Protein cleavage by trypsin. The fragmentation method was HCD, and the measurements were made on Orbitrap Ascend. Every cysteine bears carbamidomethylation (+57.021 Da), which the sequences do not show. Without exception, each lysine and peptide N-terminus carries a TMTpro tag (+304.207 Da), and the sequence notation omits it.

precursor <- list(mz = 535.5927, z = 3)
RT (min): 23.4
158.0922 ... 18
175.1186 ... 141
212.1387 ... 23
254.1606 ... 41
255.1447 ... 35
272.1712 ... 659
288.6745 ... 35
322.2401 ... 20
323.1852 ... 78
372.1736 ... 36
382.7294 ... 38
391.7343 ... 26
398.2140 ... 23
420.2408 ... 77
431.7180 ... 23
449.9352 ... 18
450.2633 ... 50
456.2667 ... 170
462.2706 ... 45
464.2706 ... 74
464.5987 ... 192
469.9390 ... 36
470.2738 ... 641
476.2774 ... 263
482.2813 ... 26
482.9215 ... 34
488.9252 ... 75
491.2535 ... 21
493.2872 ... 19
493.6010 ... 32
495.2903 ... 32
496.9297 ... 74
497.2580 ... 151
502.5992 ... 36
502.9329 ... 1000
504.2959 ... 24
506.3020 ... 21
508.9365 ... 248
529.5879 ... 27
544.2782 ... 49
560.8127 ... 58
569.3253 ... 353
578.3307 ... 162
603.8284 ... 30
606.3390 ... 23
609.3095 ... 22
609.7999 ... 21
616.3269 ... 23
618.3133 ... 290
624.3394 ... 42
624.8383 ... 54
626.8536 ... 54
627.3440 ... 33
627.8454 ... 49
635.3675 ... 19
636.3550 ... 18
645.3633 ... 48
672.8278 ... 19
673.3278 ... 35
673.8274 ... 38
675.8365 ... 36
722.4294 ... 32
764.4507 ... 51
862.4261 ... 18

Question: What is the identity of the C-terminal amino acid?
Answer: R = arginine.

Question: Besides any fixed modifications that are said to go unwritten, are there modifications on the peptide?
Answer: Yes, report phosphorylation on S3 and phosphorylation on S8.

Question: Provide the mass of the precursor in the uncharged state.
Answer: A neutral mass of 1603.756 Da follows from (m/z − 1.00728) × 3.

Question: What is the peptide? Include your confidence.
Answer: DRS(+79.97)PIRGS(+79.97)PR
Reliability: 0.99

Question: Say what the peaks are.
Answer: y1-NH3 (158.0922) | y1 (175.1186) | y2-H2O (254.1606) | y2-NH3 (255.1447) | y2 (272.1712) | b2 2+ (288.6745) | b3-H3PO4 2+ (323.1852) | b3 2+ (372.1736) | y7-H3PO4 2+ (382.7294) | y4-H3PO4 (398.2140) | b1 (420.2408) | y7 2+ (431.7180) | precursor-H3PO4 3+ (502.9329) | b6-H3PO4 2+ (506.3020) | precursor-H2O 3+ (529.5879) | y9-H3PO4 2+ (544.2782) | b8-H3PO4 2+ (618.3133) | b3-H3PO4 (645.3633) | y7-H3PO4 (764.4507) | y7 (862.4261)

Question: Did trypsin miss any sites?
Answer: n = 2; after R2 and R6.

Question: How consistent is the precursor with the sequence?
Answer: Calculated m/z: 535.5925; error: +0.3 ppm.

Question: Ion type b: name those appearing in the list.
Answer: b1, b2 and b3.

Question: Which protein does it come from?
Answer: Nuclear receptor coactivator 5 (NCOA5, Q9HCD5), residues 27 to 36.